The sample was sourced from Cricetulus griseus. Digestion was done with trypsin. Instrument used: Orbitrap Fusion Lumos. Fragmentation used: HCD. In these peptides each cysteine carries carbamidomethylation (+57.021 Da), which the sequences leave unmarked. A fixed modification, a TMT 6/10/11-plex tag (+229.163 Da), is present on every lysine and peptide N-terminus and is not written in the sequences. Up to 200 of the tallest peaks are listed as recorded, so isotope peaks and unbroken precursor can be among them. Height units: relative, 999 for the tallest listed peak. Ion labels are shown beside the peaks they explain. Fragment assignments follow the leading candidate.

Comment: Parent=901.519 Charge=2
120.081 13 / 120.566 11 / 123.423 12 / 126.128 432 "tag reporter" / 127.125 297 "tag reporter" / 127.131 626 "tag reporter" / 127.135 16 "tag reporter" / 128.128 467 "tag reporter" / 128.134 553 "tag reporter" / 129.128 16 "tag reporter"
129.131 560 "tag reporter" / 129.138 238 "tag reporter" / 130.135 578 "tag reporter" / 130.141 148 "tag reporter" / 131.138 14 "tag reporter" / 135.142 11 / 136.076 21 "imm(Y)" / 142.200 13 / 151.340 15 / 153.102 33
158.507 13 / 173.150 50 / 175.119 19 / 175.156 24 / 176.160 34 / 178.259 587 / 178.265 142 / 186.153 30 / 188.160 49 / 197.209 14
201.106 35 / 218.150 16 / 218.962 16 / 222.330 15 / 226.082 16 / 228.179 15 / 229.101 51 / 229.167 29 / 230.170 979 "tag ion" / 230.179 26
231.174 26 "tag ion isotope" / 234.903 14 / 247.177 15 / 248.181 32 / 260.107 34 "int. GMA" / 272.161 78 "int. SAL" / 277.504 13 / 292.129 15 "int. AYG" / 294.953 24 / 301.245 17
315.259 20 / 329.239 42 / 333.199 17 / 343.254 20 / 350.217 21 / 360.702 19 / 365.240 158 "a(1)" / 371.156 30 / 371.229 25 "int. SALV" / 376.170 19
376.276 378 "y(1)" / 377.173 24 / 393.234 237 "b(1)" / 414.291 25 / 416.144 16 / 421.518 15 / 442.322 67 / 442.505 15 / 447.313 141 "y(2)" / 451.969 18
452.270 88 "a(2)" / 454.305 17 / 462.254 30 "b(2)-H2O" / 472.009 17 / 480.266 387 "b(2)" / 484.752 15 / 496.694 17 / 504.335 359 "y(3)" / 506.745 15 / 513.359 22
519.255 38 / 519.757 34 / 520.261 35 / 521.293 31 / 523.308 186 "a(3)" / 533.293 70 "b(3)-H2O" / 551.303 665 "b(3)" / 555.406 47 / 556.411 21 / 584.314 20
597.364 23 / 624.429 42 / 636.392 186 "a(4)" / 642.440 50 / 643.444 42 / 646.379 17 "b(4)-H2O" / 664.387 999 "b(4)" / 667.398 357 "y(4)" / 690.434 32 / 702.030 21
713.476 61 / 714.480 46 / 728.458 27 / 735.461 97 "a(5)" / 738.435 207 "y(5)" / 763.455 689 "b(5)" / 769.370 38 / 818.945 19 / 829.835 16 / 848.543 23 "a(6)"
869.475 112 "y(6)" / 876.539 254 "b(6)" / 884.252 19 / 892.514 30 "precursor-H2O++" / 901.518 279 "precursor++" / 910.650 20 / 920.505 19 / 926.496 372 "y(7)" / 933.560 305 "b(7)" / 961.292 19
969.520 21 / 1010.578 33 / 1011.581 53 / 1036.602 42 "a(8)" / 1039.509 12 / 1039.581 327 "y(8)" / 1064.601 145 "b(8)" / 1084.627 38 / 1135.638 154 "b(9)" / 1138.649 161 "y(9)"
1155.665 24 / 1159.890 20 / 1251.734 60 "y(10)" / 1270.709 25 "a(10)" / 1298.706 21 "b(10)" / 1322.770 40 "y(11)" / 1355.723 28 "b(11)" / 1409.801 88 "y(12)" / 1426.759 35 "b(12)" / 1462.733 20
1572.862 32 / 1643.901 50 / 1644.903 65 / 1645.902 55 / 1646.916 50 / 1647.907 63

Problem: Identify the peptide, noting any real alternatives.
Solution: YSALVLGMAYGAK
Confidence in the match: almost certain, 99%
Another precursor seems to contribute: VIISAPSADAPMFVMGVNQDKYDNSLK [z=4] - b(2) 442.322, b(3) 555.406, b(4) 642.440, y(4) 690.434, b(5) 713.476